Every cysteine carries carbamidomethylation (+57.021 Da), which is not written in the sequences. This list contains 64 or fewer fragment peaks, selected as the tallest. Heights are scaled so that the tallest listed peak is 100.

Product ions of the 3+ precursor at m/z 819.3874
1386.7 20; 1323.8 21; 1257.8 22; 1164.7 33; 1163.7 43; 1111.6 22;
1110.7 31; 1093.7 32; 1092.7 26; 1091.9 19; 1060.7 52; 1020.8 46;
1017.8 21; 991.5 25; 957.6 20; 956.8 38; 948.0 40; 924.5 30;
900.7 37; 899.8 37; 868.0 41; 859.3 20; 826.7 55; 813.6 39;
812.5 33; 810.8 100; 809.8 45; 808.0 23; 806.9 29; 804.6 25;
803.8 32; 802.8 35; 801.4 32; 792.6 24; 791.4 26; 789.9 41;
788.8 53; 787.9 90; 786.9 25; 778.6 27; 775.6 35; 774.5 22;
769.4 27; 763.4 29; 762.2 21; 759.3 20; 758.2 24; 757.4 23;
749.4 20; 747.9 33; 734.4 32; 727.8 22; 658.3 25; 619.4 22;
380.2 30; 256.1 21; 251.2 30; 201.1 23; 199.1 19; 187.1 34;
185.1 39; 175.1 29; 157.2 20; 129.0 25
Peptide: LAACEIM(ox)GGANEICSDKTGTLTK
P(correct): 0.90
Also possible: -
Modifications: oxidation on M7 | Chemical formula: C99H170N28O38S3 | Mass error: +0.4 ppm | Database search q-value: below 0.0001 | Measured neutral mass: 2455.140 Da
Ions assigned:
1386.7 20 unknown; 1323.8 21 unknown; 1257.8 22 unknown; 1164.7 33 unknown; 1163.7 43 unknown; 1111.6 22 y10 13C;
1110.7 31 y10; 1093.7 32 unknown; 1092.7 26 unknown; 1091.9 19 unknown; 1060.7 52 unknown; 1020.8 46 y19++;
1017.8 21 unknown; 991.5 25 unknown; 957.6 20 unknown; 956.8 38 y18++; 948.0 40 unknown; 924.5 30 unknown;
900.7 37 unknown; 899.8 37 y17++; 868.0 41 unknown; 859.3 20 unknown; 826.7 55 y16++; 813.6 39 prec-H2O+++;
812.5 33 unknown; 810.8 100 unknown; 809.8 45 unknown; 808.0 23 unknown; 806.9 29 unknown; 804.6 25 unknown;
803.8 32 unknown; 802.8 35 unknown; 801.4 32 unknown; 792.6 24 unknown; 791.4 26 unknown; 789.9 41 unknown;
788.8 53 unknown; 787.9 90 unknown; 786.9 25 unknown; 778.6 27 unknown; 775.6 35 unknown; 774.5 22 unknown;
769.4 27 y14++; 763.4 29 unknown; 762.2 21 unknown; 759.3 20 unknown; 758.2 24 y21+++; 757.4 23 unknown;
749.4 20 unknown; 747.9 33 unknown; 734.4 32 unknown; 727.8 22 unknown; 658.3 25 b6; 619.4 22 unknown;
380.2 30 unknown; 256.1 21 b3; 251.2 30 unknown; 201.1 23 unknown; 199.1 19 unknown; 187.1 34 unknown;
185.1 39 b2; 175.1 29 unknown; 157.2 20 a2; 129.0 25 unknown

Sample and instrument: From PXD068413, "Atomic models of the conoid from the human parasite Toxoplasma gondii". The sample was sourced from Toxoplasma gondii. Protease used: trypsin. For these measurements the instrument was Orbitrap Eclipse. Fragment m/z values are accurate only to about 0.5.